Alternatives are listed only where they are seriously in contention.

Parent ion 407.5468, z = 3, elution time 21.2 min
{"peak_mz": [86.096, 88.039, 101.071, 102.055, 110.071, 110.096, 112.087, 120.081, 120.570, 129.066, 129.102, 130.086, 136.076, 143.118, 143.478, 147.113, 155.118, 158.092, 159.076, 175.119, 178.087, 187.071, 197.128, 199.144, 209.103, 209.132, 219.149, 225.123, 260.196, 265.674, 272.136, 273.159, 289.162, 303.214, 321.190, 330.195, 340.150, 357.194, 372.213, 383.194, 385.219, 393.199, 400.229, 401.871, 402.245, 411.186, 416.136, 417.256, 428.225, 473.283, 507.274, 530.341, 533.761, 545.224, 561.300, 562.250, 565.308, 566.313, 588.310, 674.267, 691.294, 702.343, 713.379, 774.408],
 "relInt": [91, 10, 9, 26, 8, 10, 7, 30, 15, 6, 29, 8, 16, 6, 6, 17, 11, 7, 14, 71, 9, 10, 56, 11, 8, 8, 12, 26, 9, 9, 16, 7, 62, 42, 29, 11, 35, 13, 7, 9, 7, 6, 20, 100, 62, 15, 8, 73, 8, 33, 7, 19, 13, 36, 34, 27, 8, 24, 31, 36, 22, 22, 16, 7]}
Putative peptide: (+26)-KYEDEINKR
Match probability: 0.90
Precursor error: -0.9 ppm | Backbone bonds with an ion: 7 of 8 | Residues the ladder does not order: Y2-E3
Peaks accounted for: [(175.119, "y1"), (303.214, "y2"), (417.256, "y3"), (209.132, "y3 2+"), (530.341, "y4"), (265.674, "y4 2+"), (330.195, "y5 2+"), (774.408, "y6"), (533.761, "y8 2+"), (155.118, "b1"), (562.250, "b4"), (691.294, "b5"), (158.092, "y1-NH3"), (400.229, "y3-NH3"), (321.190, "y5-H2O 2+"), (545.224, "b4-NH3"), (674.267, "b5-NH3"), (401.871, "precursor-NH3 3+"), (86.096, "imm L/I"), (88.039, "imm D"), (102.055, "imm E"), (112.087, "imm R-NH3"), (136.076, "imm Y")]

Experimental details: Material from Caenorhabditis elegans was analysed. The sample: treatment: BS3 cross-linking; dose: 0.5 mM BS3; extract: in-gel trypsin digest of cross-linked bands. The protein sample was treated with trypsin for digestion. Analysis was carried out on Orbitrap Ascend.